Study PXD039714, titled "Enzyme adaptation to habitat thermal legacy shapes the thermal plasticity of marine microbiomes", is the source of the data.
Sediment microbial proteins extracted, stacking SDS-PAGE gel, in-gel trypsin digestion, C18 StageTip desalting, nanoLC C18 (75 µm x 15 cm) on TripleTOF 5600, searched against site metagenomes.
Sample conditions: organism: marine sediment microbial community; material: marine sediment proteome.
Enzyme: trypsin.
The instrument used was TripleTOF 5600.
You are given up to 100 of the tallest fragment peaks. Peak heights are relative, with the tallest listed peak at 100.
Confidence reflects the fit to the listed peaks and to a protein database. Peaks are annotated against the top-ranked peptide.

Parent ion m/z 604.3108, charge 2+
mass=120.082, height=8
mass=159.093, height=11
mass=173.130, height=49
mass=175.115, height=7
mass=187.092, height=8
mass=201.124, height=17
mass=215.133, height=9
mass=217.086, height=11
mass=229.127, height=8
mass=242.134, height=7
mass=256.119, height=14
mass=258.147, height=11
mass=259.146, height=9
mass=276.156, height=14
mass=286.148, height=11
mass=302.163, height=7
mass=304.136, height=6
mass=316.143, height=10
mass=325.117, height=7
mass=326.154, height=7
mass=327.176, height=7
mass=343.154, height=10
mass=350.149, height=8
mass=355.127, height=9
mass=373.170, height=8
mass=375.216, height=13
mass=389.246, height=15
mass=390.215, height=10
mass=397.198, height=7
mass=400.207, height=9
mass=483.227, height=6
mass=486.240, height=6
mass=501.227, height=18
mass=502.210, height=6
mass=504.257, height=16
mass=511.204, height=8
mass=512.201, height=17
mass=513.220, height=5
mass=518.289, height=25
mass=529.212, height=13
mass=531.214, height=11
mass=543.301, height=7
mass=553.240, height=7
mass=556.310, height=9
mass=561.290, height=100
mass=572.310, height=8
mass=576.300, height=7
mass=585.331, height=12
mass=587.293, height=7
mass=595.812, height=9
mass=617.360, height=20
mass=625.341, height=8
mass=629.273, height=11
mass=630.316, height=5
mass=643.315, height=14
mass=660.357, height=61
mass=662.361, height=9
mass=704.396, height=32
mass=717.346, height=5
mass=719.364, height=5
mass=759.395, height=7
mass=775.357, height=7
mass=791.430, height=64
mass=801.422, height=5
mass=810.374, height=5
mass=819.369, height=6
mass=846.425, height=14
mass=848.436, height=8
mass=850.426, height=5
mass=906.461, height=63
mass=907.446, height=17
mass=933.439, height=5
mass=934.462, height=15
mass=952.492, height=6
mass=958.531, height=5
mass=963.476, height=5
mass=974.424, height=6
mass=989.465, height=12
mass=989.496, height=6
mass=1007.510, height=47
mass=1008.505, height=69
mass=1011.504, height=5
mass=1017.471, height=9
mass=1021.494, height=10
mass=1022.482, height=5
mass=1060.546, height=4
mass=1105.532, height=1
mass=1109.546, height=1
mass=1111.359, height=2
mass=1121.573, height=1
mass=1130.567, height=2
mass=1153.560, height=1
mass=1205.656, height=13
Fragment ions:
389.246 y3
518.289 y4
617.360 y5
704.396 y6
791.430 y7
906.461 y8
1007.510 y9
504.257 y9^2
201.124 b2
819.369 b8
989.496 y9-H2O
173.130 a2
Assignment: SLTDSSVELTR
Match confidence: near certain
Calculated monoisotopic mass: 1206.6092 Da | Share of listed intensity explained: 29% | Backbone bonds with an ion: 7 of 10 | Precursor neutral mass: 1206.607 Da | Residues whose order the peaks leave open: S1-L2, L9-R11